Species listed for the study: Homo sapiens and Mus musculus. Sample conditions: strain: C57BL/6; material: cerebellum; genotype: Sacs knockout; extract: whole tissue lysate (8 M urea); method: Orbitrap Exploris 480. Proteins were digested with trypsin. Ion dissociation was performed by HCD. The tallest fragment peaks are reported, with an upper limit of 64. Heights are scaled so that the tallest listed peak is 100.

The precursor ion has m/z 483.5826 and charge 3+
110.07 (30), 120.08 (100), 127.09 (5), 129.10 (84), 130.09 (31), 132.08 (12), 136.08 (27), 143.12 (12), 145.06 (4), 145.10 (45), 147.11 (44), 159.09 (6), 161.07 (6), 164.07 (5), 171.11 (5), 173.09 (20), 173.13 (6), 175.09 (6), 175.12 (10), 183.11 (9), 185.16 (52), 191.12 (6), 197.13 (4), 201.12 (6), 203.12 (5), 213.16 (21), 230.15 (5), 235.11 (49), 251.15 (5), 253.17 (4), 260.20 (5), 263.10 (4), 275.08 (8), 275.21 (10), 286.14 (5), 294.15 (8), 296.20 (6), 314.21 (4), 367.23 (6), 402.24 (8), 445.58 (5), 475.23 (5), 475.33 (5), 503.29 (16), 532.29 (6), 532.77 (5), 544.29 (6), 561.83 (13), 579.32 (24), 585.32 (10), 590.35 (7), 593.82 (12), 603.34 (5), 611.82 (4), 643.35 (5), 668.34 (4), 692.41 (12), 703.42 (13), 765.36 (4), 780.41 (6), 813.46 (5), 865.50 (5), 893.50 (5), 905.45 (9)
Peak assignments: y1 = 147.11, y2 = 294.15, y4 = 544.29, y9++ = 593.82, b2 = 263.10, b4 = 532.29, b7 = 905.45, y1-H2O = 129.10, y1-NH3 = 130.09, y2-CH4SO = 230.15, y9-CH4SO++ = 561.83, a2 = 235.11, immonium H = 110.07, immonium F = 120.08
Proposed sequence: DFLRPFEHIM(+15.99)K, 99%
Modifications: oxidation on M10 | Chemical formula: C67H101N17O17S | Precursor error: -1.5 ppm | Stretches of unproven order: D1-F2, L3-R4, P5-E7, H8-I9